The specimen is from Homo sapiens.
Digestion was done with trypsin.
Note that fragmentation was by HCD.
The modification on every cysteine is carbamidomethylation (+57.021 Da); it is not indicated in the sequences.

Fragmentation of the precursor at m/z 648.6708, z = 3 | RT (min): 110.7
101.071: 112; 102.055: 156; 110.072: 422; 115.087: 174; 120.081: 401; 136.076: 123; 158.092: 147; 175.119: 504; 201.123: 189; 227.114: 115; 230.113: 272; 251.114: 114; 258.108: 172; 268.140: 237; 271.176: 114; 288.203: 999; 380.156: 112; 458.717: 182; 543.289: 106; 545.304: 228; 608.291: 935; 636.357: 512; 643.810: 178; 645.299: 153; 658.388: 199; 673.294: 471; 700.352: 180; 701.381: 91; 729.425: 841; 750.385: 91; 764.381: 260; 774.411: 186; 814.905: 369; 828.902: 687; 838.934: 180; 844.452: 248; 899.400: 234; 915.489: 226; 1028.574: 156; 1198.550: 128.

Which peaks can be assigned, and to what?
288.203: y2+
608.291: b10++
729.425: y6+
828.902: b14++
636.357: y11++
175.119: y1+
673.294: b5+
120.081: immonium F
230.113: int(QE-CO)
764.381: b13++
844.452: y7+
268.140: b2+
899.400: b7-NH3+
545.304: y4+
915.489: y8+
658.388: y5+
774.411: y13++
458.717: b7++
700.352: b12++
838.934: y14++
643.810: b11++
258.108: int(QE)
102.055: immonium E
1028.574: y9+
645.299: a5+
158.092: y1-NH3+
1198.550: b10-NH3+
251.114: b2-NH3+
271.176: y2-NH3+
101.071: immonium Q
380.156: b3-NH3+

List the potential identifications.
[-17.0265]-QREFESRLADALQELR
Estimated confidence: 0.99